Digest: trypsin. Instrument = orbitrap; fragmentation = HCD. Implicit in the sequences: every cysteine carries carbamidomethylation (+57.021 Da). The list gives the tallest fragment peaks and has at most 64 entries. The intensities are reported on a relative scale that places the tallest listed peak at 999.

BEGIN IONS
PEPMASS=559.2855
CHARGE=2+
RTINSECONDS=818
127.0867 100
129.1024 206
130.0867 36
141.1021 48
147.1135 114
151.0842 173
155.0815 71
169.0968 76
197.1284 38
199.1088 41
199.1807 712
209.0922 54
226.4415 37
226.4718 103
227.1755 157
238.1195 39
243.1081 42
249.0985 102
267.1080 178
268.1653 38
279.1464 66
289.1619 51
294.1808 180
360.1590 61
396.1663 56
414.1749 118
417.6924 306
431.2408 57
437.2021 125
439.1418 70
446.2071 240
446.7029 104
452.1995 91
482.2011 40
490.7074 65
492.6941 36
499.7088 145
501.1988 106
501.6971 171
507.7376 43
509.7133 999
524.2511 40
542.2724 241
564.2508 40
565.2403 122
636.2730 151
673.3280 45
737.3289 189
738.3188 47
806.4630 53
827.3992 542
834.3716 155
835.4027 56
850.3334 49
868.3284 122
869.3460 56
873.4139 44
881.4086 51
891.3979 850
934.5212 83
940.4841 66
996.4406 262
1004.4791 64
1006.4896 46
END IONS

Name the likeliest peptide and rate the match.
IIGPTAM[Oxidation]ENR
Est. probability: 99%

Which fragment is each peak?
891.3979 (y8) | 199.1807 (a2) | 827.3992 (y8-CH4SO) | 417.6924 (y7++) | 446.2071 (y8++) | 737.3289 (y6) | 227.1755 (b2) | 834.3716 (y7) | 636.2730 (y5) | 437.2021 (y8-H2O++) | 565.2403 (y4) | 940.4841 (y9-CH4SO) | 1004.4791 (y9) | 360.1590 (y6-H2O++) | 289.1619 (y2) | 673.3280 (y6-CH4SO) | 268.1653 (int IGP)

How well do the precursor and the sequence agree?
Theoretical m/z = 559.2871, thus error = -2.9 ppm.

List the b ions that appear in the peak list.
b2.